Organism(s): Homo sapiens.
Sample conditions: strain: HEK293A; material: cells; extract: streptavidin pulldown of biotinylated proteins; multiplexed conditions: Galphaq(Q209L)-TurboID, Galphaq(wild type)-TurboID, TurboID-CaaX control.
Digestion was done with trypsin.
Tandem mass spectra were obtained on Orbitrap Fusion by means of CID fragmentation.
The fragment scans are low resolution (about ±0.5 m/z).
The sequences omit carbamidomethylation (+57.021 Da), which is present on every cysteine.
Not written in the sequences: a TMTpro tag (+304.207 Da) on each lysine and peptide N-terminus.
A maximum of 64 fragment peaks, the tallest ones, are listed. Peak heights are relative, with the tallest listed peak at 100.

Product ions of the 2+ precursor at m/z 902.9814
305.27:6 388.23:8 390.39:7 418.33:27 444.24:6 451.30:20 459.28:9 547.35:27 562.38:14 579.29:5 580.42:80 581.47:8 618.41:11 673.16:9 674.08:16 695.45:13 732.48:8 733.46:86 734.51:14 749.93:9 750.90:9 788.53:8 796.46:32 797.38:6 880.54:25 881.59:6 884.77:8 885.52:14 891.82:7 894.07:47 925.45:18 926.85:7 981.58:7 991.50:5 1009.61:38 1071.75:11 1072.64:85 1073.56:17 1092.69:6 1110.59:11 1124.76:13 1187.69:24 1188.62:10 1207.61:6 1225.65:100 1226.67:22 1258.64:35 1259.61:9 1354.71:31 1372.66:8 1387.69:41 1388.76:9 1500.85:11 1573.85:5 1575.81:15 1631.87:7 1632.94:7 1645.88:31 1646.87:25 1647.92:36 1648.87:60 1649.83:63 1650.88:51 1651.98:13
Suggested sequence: LEADFETDEK
Chance of being right: 0.99
Other possibilities: none found
Mass error: +5.3 ppm
Cleavages seen: 9 of 9
Source protein: Zinc finger FYVE domain-containing protein 16 (ZFYVE16, Q7Z3T8)
Order taken from the database: none
Ions assigned: {"a1": 390.39, "b1": 418.33, "y1": 451.30, "b2": 547.35, "y2-H2O": 562.38, "y2": 580.42, "y2 13C": 581.47, "b3": 618.41, "y3": 695.45, "b4": 733.46, "b4 13C": 734.51, "y4": 796.46, "y4 13C": 797.38, "b5": 880.54, "b5 13C": 881.59, "parent-H2O^2+": 894.07, "y5": 925.45, "a6": 981.58, "b6-H2O": 991.50, "b6": 1009.61, "y6": 1072.64, "y6 13C": 1073.56, "b7-H2O": 1092.69, "b7": 1110.59, "y7": 1187.69, "y7 13C": 1188.62, "b8-H2O": 1207.61, "b8": 1225.65, "b8 13C": 1226.67, "y8": 1258.64, "y8 13C": 1259.61, "b9": 1354.71, "y9": 1387.69, "y9 13C": 1388.76}